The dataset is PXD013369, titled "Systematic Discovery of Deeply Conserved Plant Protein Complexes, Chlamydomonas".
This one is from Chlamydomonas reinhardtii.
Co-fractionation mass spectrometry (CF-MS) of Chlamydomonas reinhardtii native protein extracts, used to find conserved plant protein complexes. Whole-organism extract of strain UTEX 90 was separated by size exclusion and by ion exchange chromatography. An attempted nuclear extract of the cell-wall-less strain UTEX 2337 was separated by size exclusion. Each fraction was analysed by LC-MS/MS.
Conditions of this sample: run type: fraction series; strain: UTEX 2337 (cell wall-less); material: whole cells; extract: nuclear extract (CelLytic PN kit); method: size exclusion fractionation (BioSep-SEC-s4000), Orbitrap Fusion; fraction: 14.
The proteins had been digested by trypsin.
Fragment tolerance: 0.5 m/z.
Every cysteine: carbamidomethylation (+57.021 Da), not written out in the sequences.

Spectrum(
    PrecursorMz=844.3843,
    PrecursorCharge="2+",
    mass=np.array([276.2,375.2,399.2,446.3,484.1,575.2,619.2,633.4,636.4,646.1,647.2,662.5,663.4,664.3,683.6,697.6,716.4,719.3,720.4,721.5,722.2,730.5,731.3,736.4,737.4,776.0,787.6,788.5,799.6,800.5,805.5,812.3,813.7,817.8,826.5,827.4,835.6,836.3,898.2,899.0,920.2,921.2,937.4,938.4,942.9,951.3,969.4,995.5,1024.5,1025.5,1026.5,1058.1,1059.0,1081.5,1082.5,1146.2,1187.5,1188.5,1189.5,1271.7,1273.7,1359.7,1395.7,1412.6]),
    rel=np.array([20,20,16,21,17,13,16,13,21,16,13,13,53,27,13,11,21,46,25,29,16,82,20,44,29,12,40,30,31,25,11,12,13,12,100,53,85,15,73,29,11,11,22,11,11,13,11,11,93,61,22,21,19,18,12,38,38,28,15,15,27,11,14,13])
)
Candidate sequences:
- LDTGNYSW(+31.99)GSEAVTR - 0.90
PTMs: dioxidation on W8; Elemental formula: C71H106N20O28; Precursor error: +3.3 ppm; Share of listed intensity explained: 39%; Backbone bonds with an ion: 10 of 14; Organism: Chlamydomonas reinhardtii; Observed mass: 1686.754 Da
Fragment ions: y(2) 276.2, y(3) 375.2, y(4) 446.3, y(5) 575.2, y(6) 662.5, y(7) 719.3, y(8) 937.4, y(9) 1024.5, y(10) 1187.5, y(13)++ 730.5, b(6) 664.3, b(8) 969.4, b(13) 1412.6, b(8)-H2O 951.3, a(6) 636.4, precursor-H2O++ 835.6, y(7) isotope 720.4, y(8) isotope 938.4, y(9) isotope 1025.5, y(10) isotope 1188.5